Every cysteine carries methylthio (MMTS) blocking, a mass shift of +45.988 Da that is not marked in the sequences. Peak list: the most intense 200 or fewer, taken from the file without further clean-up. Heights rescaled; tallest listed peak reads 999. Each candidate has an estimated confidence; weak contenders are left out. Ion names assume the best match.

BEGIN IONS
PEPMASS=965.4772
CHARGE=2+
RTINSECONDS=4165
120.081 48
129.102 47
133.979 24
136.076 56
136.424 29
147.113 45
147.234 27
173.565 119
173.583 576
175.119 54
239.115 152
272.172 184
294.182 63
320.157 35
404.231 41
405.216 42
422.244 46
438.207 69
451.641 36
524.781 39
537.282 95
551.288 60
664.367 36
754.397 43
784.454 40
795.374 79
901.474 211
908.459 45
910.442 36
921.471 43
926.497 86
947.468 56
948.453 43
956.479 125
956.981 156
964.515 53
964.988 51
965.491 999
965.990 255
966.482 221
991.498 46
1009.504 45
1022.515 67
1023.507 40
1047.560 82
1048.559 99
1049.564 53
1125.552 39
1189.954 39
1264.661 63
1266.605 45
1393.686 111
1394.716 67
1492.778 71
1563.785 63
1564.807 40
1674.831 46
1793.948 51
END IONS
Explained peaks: 120.081 [F immonium]; 129.102 [y1-H2O]; 147.113 [y1]; 239.115 [b2]; 294.182 [y2]; 404.231 [y3-H2O]; 405.216 [y3-NH3]; 422.244 [y3]; 438.207 [b4]; 537.282 [b5]; 551.288 [y4]; 664.367 [y5]; 795.374 [b7]; 908.459 [b8]; 921.471 [y7]; 956.479 [parent-H2O++]; 956.981 [parent-H2O++ isotope]; 965.491 [parent++]; 965.990 [parent++ isotope]; 991.498 [b9-H2O]; 1009.504 [b9]; 1022.515 [y8]; 1264.661 [y10]; 1266.605 [b11]; 1393.686 [y11]; 1492.778 [y12]; 1563.785 [y13]; 1674.831 [y14-NH3]
Rank 1: HTQAVEELTEQLEQFK
Estimated confidence: high
PTMs: none
Molecular formula: C84H132N22O30
Monoisotopic mass: 1928.9480 Da
Explained intensity: 54%
Cleavages seen: 13 of 15
From protein: Myosin-11 (Myh11, O08638)
Protein positions: 1201-1216
Protein's organism: Mus musculus
Residues whose order the peaks leave open: H1-T2, E10-Q11

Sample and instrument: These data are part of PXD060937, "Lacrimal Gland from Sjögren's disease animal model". Sample origin: Mus musculus. Experimental condition: material: lacrimal gland; strain: BALB/c; health: healthy control; time: 38 weeks of age; extract: urea lysate, S-Trap tryptic digest. The sample was digested using trypsin. Instrument = Orbitrap Fusion ETD; fragmentation = HCD.